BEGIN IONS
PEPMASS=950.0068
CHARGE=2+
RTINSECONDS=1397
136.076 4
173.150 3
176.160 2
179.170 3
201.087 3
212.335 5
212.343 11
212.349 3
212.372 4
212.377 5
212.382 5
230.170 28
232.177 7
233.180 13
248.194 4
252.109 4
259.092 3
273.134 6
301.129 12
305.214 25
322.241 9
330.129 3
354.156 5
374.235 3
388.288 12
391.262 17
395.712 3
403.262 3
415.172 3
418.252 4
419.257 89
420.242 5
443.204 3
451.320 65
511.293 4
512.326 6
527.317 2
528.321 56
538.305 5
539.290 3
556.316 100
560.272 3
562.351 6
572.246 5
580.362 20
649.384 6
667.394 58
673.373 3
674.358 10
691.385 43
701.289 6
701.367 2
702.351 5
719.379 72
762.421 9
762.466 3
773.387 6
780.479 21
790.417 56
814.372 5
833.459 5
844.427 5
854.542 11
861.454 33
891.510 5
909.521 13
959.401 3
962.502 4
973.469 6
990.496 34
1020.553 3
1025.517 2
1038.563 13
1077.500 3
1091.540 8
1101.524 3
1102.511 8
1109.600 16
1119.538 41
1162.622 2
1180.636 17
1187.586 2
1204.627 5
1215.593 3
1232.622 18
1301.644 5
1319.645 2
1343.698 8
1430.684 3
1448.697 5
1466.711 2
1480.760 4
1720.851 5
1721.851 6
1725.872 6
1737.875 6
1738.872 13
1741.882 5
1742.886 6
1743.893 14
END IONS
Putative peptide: (tmtpro)-NHYAAEEISEK(tmtpro)
Estimated confidence: confident, 99%
Formula: C71[13C]14H133N17[15N]4O27
Matched intensity: 79%
Cleavages seen: 10 of 10
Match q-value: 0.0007
Species: Rattus norvegicus
Explained peaks: imm. Y (136.08); int(AE) (201.09); int(EE) (259.09); int(HY-CO) (273.13); int(HY) (301.13); whole tag (305.21); int(AEE) (330.13); a1 (391.26); b1 (419.26); int(HYAA) (443.20); y1 (451.32); a2 (528.32); b2-H2O (538.31); b2-NH3 (539.29); b2 (556.32); b7²⁺ (560.27); y2-H2O (562.35); y2 (580.36); y3-H2O (649.38); y3 (667.39); a3 (691.39); b3-H2O (701.37); b3-NH3 (702.35); b3 (719.38); a4 (762.42); y4-H2O (762.47); b4-NH3 (773.39); y4 (780.48); b4 (790.42); a5 (833.46); b5-NH3 (844.43); b5 (861.45); y5-H2O (891.51); y5 (909.52); a6 (962.50); b6-NH3 (973.47); b6 (990.50); y6-H2O (1020.55); y6 (1038.56); a7 (1091.54); b7-H2O (1101.52); b7-NH3 (1102.51); y7 (1109.60); b7 (1119.54); y8-H2O (1162.62); y8 (1180.64); a8 (1204.63); b8-NH3 (1215.59); b8 (1232.62); b9-H2O (1301.64); b9 (1319.65); y9 (1343.70); b10-H2O (1430.68); b10 (1448.70); y10 (1480.76)

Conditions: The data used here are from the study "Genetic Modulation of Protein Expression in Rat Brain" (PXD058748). Origin (species): Rattus norvegicus. Sample conditions: material: whole brain. Enzymatic digestion was performed using trypsin. These are HCD spectra acquired on Orbitrap Fusion.